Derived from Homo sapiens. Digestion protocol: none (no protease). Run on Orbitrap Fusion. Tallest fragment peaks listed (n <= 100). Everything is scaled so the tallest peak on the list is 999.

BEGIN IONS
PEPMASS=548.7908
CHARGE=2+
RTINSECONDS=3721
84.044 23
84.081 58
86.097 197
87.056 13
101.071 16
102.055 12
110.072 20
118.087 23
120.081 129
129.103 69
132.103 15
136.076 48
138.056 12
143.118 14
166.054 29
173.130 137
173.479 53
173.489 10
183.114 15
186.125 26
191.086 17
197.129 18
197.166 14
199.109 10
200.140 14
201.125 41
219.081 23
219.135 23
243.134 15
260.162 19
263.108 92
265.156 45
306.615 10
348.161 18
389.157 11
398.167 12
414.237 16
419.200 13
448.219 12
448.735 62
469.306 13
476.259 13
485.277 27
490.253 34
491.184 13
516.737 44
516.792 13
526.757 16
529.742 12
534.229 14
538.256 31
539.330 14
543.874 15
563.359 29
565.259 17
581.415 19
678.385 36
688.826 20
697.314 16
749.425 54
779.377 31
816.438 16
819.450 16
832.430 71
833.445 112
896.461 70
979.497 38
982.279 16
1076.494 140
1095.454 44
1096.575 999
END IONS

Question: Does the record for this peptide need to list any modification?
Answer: Yes, it bears oxidation on M3.

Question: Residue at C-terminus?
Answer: Valine (V).

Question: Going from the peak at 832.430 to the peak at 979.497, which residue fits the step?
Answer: The residue matching the gap of 147.067 is phenylalanine (F), residue mass 147.068.

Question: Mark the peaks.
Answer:
* 118.087 = y1
* 265.156 = y2
* 563.359 = y5
* 678.385 = y6
* 749.425 = y7
* 896.461 = y8
* 448.735 = y8²⁺
* 201.125 = b2
* 348.161 = b3
* 419.200 = b4
* 534.229 = b5
* 832.430 = b8
* 979.497 = b9
* 490.253 = b9²⁺
* 183.114 = b2-H2O
* 173.130 = a2
* 516.792 = parent-CH4SO²⁺
* 1096.575 = parent
* 414.237 = internal DGKI
* 84.081 = immonium K-NH3
* 86.097 = immonium L/I
* 120.081 = immonium F

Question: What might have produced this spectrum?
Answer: SLM[Oxidation]ADGKIFV
Match confidence: very strong